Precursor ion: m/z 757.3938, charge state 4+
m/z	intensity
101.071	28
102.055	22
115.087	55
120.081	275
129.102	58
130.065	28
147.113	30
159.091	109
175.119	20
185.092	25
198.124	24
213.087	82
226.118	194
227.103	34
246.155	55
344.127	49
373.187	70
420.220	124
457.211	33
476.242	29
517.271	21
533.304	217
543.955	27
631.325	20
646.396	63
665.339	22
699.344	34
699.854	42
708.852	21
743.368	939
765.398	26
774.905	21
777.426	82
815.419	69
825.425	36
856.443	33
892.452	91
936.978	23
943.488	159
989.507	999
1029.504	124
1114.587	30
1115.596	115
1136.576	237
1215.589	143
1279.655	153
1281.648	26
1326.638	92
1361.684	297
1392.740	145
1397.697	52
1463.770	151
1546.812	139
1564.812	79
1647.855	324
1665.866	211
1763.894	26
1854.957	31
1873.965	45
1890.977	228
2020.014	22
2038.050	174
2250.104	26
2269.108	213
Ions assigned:
175.119: y_1
420.220: y_4
533.304: y_5
777.426: y_7
892.452: y_8
989.507: y_9
1136.576: y_10
1361.684: y_12
765.398: b_8
476.242: b_9++
1279.655: b_12
1392.740: b_13
1463.770: b_14
1564.812: b_15
1665.866: b_16
1890.977: b_18
2038.050: b_19
2250.104: b_21
631.325: b_12-H2O++
1546.812: b_15-H2O
1647.855: b_16-H2O
1873.965: b_18-NH3
936.978: b_18-H2O++
2020.014: b_19-H2O
185.092: int(PD-CO)
198.124: int(PQ-CO)
213.087: int(PD)
226.118: int(PQ)
344.127: int(PDM)
373.187: int(PQF)
457.211: int(PDMI)
101.071: immonium Q
120.081: immonium F
159.091: immonium W
Peptide call: GTLKGHNGWVTQIATTPQFPDMILSASR
Match probability: 0.99
Runners-up: n/a
Modifications: none; Monoisotopic mass: 3025.5444 Da; Bond coverage: 14 of 27; Protein: Small ribosomal subunit protein RACK1 (RACK1, P63244); Residues: 9-36; Species: Homo sapiens; Precursor neutral mass: 3025.546 Da; Order not shown by the fragments: G1-G8, V10-Q12, P17-Q18, M22-I23, S25-S27

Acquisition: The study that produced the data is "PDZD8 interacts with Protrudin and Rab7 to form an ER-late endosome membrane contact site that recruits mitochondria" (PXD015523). Species of origin: Homo sapiens. DSP-crosslinked HCT116 lysates; antibody pull-down on protein G magnetic beads, on-column trypsin digestion, C18 StageTips; 50 cm PepMap column, 140 min gradient, Q Exactive Plus, data-dependent top-10 HCD; MaxQuant/Andromeda peak lists. The sample was digested using trypsin. Instrument = Q Exactive Plus. Multiply charged fragments may be listed at their singly charged m/z, since the data were charge-deconvoluted.